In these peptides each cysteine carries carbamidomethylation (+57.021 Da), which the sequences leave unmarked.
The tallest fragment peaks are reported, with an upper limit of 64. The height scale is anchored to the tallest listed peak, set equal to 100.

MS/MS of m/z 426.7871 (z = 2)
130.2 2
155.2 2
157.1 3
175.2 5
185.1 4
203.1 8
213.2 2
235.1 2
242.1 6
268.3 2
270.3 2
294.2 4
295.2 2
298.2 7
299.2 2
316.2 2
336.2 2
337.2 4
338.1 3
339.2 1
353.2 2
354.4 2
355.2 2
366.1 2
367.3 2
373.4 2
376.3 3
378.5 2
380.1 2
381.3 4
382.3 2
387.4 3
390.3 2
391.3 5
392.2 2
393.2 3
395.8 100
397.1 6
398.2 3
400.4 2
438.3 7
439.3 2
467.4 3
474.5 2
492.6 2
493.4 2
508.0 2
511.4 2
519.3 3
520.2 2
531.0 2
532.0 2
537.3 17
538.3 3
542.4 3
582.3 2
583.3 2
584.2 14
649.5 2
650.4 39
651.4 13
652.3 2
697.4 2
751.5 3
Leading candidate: TTLVGIIK[Label:13C(6)15N(2)]
Chance of being right: 0.99
Modified residues: a heavy SILAC label on K8
Formula: C33[13C]6H73N7[15N]2O11
Mass error: +2.9 ppm
Bond coverage: 5 of 7
Interpreted peaks:
y3: 381.3
y4: 438.3
y5: 537.3
y6: 650.4
y7: 751.5
y7^2: 376.3
b2: 203.1
b3: 316.2
y5-H2O: 519.3
b2-H2O: 185.1
b3-H2O: 298.2
b4-H2O: 397.1
a2: 175.2
y4 iso1: 439.3
y5 iso1: 538.3
y6 iso1: 651.4

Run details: Sample origin: Homo sapiens. Sample details: strain: RPE-1; material: cell lysate; extract: GFP nanotrap immunoprecipitation; silac channels: GFP (light), GFP-SNX3 (medium), GFP-SNX12 (heavy). Proteolytic enzyme: trypsin. Measured on LTQ Orbitrap Velos (CID). Fragment tolerance: 0.5 m/z.